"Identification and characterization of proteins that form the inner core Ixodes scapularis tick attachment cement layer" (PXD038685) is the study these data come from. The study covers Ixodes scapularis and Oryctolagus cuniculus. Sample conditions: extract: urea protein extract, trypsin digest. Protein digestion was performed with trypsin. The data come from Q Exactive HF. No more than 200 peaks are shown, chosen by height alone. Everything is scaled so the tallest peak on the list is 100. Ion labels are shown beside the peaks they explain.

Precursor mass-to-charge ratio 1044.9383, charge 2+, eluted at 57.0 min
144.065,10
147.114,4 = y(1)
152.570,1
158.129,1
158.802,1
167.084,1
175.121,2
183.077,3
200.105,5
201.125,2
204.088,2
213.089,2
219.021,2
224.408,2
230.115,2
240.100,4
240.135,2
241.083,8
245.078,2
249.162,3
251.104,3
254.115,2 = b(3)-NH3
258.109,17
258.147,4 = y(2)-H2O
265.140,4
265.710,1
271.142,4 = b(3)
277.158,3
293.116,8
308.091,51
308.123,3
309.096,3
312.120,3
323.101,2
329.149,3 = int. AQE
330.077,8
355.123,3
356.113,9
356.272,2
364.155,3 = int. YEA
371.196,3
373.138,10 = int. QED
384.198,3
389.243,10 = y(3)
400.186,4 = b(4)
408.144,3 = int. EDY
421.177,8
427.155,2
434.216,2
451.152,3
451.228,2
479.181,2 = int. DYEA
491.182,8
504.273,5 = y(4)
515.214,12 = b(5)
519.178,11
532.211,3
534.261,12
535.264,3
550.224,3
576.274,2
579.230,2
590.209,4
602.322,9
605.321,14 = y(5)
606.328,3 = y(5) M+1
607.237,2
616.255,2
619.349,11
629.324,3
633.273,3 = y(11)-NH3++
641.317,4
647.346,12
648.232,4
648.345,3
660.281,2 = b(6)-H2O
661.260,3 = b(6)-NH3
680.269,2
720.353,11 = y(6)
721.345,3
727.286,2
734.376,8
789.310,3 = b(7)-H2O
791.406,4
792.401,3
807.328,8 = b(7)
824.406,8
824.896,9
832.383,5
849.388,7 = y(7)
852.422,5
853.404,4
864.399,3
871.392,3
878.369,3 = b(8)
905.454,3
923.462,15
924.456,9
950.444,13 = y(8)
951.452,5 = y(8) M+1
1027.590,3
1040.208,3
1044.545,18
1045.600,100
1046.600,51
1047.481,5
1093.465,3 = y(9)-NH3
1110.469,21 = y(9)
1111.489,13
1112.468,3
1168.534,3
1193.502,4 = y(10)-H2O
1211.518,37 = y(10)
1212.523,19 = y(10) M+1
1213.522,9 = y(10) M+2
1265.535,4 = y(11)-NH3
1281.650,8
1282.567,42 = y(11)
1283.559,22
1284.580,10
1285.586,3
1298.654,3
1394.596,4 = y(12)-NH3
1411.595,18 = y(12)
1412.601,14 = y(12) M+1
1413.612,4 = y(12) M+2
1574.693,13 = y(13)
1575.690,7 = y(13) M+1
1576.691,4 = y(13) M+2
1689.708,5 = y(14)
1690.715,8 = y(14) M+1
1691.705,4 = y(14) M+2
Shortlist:
- AAQEDYEATC[+57.0215]TEDTDLEK: 99%
Modified residues: carbamidomethylation on C10 | Chemical formula: C84H129N21O39S | Theoretical neutral mass: 2087.8477 Da | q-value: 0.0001 | From protein: Secreted protein, putative (8041209, B7QH79) | Residues: 93-110 | Taxon: Ixodes scapularis